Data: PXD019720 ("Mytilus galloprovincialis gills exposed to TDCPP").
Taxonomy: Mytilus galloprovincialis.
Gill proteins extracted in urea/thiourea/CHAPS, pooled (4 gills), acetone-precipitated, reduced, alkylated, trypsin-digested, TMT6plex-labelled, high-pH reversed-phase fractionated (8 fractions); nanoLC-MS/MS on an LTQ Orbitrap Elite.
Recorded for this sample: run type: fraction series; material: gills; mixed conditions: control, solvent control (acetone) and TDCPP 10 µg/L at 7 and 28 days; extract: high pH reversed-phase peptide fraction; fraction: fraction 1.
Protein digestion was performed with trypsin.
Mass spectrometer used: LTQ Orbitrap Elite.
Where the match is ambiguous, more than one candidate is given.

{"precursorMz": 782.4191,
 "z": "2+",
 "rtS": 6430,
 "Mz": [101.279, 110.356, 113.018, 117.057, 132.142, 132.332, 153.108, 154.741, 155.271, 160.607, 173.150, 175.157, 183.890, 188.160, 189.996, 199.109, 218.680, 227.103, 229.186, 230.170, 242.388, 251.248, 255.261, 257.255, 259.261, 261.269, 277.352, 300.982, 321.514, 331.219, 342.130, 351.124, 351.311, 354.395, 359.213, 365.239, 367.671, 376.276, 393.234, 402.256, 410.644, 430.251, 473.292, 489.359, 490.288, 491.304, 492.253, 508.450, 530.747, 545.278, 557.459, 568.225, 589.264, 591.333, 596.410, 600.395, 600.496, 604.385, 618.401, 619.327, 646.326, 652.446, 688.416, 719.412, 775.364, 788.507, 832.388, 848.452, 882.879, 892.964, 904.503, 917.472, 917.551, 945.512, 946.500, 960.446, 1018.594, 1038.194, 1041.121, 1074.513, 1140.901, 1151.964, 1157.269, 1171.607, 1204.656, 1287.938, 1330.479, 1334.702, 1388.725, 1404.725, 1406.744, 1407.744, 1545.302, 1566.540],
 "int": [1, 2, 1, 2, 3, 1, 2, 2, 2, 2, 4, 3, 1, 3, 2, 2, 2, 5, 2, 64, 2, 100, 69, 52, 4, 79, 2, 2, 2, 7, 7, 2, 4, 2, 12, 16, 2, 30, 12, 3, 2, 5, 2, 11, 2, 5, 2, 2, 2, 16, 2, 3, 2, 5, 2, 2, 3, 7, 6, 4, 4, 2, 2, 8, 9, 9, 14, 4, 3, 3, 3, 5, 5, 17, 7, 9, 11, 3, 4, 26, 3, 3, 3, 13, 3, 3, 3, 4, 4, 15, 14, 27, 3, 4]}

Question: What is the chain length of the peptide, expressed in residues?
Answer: The peptide is 9 residues long.

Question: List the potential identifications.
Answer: (tmt)-YPEPEDIDK(tmt) (99%)

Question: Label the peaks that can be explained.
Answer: 376.276 y1, 491.304 y2, 604.385 y3, 719.412 y4, 848.452 y5, 945.512 y6, 1171.607 y8, 393.234 b1, 490.288 b2, 619.327 b3, 960.446 b6, 473.292 y2-H2O, 365.239 a1, 591.333 a3, 230.170 cleaved tag

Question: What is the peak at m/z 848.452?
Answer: m/z 848.452 is labelled y5, which refers to the last 5 residues (EDIDK), charge 1+.

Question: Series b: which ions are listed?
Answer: b1, b2, b3 and b6.

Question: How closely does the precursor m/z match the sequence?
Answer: The error is +0.2 ppm, given a calculated m/z of 782.4190.

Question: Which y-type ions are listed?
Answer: y1, y2, y3, y4, y5, y6 and y8.